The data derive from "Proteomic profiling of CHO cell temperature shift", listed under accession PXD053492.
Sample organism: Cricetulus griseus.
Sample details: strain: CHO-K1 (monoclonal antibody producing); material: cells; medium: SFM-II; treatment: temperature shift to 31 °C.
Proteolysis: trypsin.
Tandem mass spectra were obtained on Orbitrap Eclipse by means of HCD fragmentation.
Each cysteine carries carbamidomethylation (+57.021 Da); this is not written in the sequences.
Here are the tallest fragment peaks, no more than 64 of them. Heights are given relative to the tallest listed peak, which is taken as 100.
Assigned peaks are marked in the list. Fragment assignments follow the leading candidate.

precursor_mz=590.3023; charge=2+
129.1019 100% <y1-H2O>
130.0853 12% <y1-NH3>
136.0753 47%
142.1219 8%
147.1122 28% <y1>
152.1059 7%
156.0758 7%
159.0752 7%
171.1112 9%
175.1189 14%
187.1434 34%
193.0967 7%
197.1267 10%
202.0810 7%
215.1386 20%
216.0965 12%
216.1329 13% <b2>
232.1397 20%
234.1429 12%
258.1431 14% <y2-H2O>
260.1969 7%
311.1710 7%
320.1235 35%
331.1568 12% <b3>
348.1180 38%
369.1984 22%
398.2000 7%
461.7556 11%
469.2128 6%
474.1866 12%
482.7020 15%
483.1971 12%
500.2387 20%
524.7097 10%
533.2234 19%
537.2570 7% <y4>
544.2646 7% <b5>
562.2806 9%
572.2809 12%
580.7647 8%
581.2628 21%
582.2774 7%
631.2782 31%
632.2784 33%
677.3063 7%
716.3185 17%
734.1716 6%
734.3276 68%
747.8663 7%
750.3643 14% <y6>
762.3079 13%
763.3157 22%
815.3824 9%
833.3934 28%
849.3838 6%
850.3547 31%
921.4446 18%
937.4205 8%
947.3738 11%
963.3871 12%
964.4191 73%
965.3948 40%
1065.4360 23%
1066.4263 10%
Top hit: SKDVNVNFEK (very likely, 85%); alternatively something else (long shot, 15%)
Calculated monoisotopic mass: 1178.5932 Da
Bond coverage: 6 of 9
Precursor neutral mass: 1178.590 Da
Stretches of unproven order: S1-K2, N7-E9